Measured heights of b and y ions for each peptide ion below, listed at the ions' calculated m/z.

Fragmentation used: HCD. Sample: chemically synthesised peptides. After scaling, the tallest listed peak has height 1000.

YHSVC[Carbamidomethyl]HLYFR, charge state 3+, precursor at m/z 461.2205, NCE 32
• 175.119: 220 (y1)
• 243.129: 21 (y3(2+))
• 299.671: 14 (y4(2+))
• 301.130: 660 (b2)
• 322.187: 169 (y2)
• 368.200: 240 (y5(2+))
• 388.162: 57 (b3)
• 392.663: 124 (b6(2+))
• 448.216: 336 (y6(2+))
• 449.205: 64 (b7(2+))
• 485.251: 1000 (y3)
• 497.750: 100 (y7(2+))
• 541.266: 558 (y8(2+))
• 598.335: 830 (y4)
• 609.795: 137 (y9(2+))
• 647.261: 110 (b5)
• 735.394: 355 (y5)
• 784.320: 39 (b6)
• 895.424: 356 (y6)
• 994.493: 52 (y7)
• 1081.525: 46 (y8)

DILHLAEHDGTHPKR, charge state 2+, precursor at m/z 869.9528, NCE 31
• 175.119: 247 (y1)
• 229.118: 145 (b2)
• 303.214: 32 (y2)
• 342.202: 38 (b3)
• 400.267: 319 (y3)
• 479.261: 634 (b4)
• 537.326: 75 (y4)
• 574.284: 20 (y10(2+))
• 592.345: 393 (b5)
• 630.826: 92 (y11(2+))
• 638.373: 23 (y5)
• 663.382: 217 (b6)
• 695.395: 620 (y6)
• 699.355: 1000 (y12(2+))
• 755.897: 374 (y13(2+))
• 782.897: 22 (b14(2+))
• 792.425: 204 (b7)
• 810.422: 180 (y7)
• 812.439: 201 (y14(2+))
• 929.484: 92 (b8)
• 947.481: 438 (y8)
• 1044.511: 263 (b9)
• 1076.523: 340 (y9)
• 1101.532: 17 (b10)
• 1147.560: 855 (y10)
• 1202.580: 25 (b11)
• 1260.644: 546 (y11)
• 1339.639: 138 (b12)
• 1397.703: 174 (y12)
• 1510.787: 27 (y13)
• 1564.787: 97 (b14)

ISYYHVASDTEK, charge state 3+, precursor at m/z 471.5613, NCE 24
• 147.113: 24 (y1)
• 201.123: 68 (b2)
• 332.658: 8 (b5(2+))
• 377.203: 29 (y3)
• 443.717: 100 (y8(2+))
• 525.249: 90 (y9(2+))
• 579.262: 22 (y5)
• 606.780: 210 (y10(2+))
• 650.296: 1000 (y11(2+))
• 650.299: 1000 (y6)
• 749.368: 55 (y7)
• 886.427: 35 (y8)
• 1049.490: 15 (y9)

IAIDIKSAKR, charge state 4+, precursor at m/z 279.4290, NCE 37
• 175.119: 426 (y1)
• 185.128: 73 (b2)
• 187.629: 4 (y3(2+))
• 231.145: 21 (y4(2+))
• 295.193: 90 (y5(2+))
• 303.214: 58 (y2)
• 351.735: 22 (y6(2+))
• 374.251: 150 (y3)
• 409.248: 13 (y7(2+))
• 461.283: 1000 (y4)
• 589.378: 514 (y5)
• 702.462: 48 (y6)
• 817.489: 40 (y7)